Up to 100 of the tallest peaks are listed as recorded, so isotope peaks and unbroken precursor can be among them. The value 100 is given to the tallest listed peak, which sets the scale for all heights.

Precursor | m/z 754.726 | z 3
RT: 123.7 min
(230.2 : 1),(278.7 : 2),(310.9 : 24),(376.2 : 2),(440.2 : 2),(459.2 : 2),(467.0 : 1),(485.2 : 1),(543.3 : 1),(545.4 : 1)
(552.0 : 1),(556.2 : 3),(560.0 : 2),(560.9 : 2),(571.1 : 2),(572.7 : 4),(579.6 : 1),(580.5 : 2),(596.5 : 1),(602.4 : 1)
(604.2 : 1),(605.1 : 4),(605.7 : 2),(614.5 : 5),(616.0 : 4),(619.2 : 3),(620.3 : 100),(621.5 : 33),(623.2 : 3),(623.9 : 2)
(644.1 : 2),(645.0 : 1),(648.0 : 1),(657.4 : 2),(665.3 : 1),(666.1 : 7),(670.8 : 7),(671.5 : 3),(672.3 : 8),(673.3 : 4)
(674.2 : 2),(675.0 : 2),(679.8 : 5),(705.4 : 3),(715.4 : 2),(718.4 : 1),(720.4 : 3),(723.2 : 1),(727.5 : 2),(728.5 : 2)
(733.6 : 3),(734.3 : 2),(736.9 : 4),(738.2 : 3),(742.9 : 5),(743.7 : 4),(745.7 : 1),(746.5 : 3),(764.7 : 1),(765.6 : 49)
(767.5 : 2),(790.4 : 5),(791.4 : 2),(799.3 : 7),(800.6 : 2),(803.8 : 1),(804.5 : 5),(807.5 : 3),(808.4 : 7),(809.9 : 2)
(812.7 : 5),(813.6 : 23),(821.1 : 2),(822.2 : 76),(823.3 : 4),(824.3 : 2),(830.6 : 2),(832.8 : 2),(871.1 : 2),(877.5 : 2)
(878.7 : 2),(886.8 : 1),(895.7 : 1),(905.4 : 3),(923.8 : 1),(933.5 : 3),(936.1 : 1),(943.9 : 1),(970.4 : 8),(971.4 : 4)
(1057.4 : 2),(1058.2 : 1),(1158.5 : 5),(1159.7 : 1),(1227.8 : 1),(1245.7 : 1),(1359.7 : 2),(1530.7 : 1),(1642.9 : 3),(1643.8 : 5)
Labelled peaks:
- 620.3: y3
- 822.2: b13++
- 765.6: b12++
- 621.5: y3 isotope
- 310.9: y3++
- 813.6: b13-NH3++
- 970.4: b6
- 670.8: b10-H2O++
- 679.8: b10++
- 1158.5: b8
- 790.4: y5
- 605.1: b3
- 971.4: b6 isotope
- 736.9: b11++
- 1642.9: b13
- 720.4: b4
- 623.2: b9++
- 1057.4: b7
- 715.4: y4-H2O
- 791.4: y5 isotope
Candidate peptides:
#1 (+229.16)-MMLDSYSTSLNGIPM(+15.99)K(+229.16) | secure, 99%
Mods: a TMT 6/10/11-plex tag on the N-terminus, oxidation on M15 and a TMT 6/10/11-plex tag on K16
Formula: C92[13C]8H166N20[15N]2O30S3
Matched intensity: 65%
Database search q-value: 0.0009
Taxon: Paratrimastix pyriformis
Neutral mass: 2261.156 Da

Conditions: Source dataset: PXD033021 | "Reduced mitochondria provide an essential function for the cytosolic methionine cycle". organism=Paratrimastix pyriformis. Experimental condition: material: cells; tmt channels: differential centrifugation subcellular fractions (LOPIT). Protease for the digest: trypsin. Instrument: Orbitrap Fusion, CID. The fragment scans are low resolution (about ±0.5 m/z).